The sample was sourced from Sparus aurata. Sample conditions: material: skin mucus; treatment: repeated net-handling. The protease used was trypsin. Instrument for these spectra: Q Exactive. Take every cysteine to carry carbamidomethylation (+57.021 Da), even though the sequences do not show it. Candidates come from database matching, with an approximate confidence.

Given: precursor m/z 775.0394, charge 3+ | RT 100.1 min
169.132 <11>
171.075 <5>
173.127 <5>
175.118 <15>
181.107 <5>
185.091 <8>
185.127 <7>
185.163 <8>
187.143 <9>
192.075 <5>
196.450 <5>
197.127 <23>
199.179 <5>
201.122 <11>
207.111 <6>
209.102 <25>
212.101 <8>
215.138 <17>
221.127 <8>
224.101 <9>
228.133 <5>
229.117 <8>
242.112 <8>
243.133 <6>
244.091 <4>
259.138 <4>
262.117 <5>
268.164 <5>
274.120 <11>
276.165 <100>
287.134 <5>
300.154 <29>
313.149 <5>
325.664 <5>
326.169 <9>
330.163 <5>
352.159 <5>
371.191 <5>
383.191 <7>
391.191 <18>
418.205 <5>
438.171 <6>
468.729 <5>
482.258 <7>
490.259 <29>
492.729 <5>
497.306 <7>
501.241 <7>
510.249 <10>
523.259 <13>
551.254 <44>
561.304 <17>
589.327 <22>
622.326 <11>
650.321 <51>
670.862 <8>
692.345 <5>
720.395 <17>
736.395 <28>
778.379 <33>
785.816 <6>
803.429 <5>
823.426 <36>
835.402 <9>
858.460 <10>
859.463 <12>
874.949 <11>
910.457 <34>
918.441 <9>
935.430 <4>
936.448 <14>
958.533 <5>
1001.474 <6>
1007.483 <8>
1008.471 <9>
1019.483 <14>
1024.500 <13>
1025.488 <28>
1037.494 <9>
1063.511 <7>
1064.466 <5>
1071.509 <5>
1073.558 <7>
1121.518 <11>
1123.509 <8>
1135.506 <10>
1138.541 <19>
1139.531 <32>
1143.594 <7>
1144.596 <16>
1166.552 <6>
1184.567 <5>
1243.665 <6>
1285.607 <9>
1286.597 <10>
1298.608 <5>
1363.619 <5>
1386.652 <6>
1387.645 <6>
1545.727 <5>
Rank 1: AHGDGLVQGTTFNNSSFVVDTR via the M+1 peak [favoured]
Neutral mass: 2322.096 Da (M+1 peak)
Ions assigned: [(175.118, "y1"), (276.165, "y2"), (391.191, "y3"), (490.259, "y4"), (589.327, "y5"), (736.395, "y6"), (823.426, "y7"), (910.457, "y8"), (1024.500, "y9"), (1138.541, "y10"), (1285.607, "y11"), (1386.652, "y12"), (209.102, "b2"), (438.171, "b5"), (551.254, "b6"), (650.321, "b7"), (325.664, "b7++"), (778.379, "b8"), (835.402, "b9"), (418.205, "b9++"), (936.448, "b10"), (468.729, "b10++"), (1037.494, "b11"), (1184.567, "b12"), (1298.608, "b13"), (259.138, "y2-NH3"), (1121.518, "y10-NH3"), (918.441, "b10-H2O"), (1019.483, "b11-H2O"), (510.249, "b11-H2O++"), (1166.552, "b12-H2O"), (181.107, "a2"), (523.259, "a6"), (622.326, "a7"), (228.133, "internal VQ"), (262.117, "internal FN"), (287.134, "internal QGT"), (326.169, "b7++ isotope"), (1387.645, "y12 isotope")]